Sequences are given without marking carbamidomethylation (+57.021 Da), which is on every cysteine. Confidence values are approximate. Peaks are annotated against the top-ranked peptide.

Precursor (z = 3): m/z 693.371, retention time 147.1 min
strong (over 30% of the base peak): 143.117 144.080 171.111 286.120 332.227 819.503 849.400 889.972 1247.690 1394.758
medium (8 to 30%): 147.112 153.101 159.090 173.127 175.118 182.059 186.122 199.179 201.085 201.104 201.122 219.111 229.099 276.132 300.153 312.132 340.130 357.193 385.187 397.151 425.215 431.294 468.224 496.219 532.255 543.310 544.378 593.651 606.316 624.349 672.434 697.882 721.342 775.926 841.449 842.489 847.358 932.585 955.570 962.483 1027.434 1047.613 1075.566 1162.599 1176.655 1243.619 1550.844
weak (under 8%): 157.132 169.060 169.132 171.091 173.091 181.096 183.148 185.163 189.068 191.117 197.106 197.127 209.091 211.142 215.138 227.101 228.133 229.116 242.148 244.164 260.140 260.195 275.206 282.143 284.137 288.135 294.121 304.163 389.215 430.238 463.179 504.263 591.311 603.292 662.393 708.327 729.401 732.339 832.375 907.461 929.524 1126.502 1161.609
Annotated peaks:
* 143.117 = a2
* 147.112 = y1
* 153.101 = b2-18
* 171.111 = b2
* 173.091 = internal AE-28
* 186.122 = internal GK
* 189.068 = internal MG
* 191.117 = internal FA-28
* 201.085 = internal AE
* 201.104 = internal PM-28
* 201.122 = internal DI-28
* 209.091 = internal EP-18
* 219.111 = internal FA
* 227.101 = internal EP
* 229.099 = internal PM
* 229.116 = internal DI
* 242.148 = internal QL
* 275.206 = y2
* 276.132 = internal FQ
* 282.143 = b3-18
* 286.120 = internal PMG
* 288.135 = internal MGV
* 300.153 = b3
* 304.163 = internal GVF
* 332.227 = y3
* 385.187 = internal PMGV
* 389.215 = internal IFQ
* 431.294 = y4
* 463.179 = internal FAED
* 532.255 = internal PMGVF
* 544.378 = y5
* 593.651 = y16(3+)
* 603.292 = internal PMGVFA
* 624.349 = y11(2+)
* 672.434 = y6
* 697.882 = y12(2+)
* 775.926 = y14(2+)
* 819.503 = y7
* 841.449 = y15(2+)
* 889.972 = y16(2+)
* 932.585 = y8
* 1047.613 = y9
* 1176.655 = y10
* 1247.690 = y11
* 1394.758 = y12
* 1550.844 = y14
Potential peptides: {"VAEPMGVFAEDIFQLVGKK": "99%"}
Mods: none | Molecular formula: C96H152N22O27S | Theoretical neutral mass: 2077.0918 Da | Share of listed intensity explained: 58% | Cleavages seen: 16 of 18 | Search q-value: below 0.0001 | Protein match: N-acetylneuraminate-9-phosphate synthase (NANS, A0A671UX62) | Position in protein: 316-334 | Organism: Sparus aurata | Observed mass: 2077.091 Da

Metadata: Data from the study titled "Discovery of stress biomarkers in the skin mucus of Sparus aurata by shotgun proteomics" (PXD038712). The sample comes from Sparus aurata. Sample details: material: skin mucus; treatment: hypoxia. Digestion was done with trypsin. Tandem mass spectra were obtained on Q Exactive.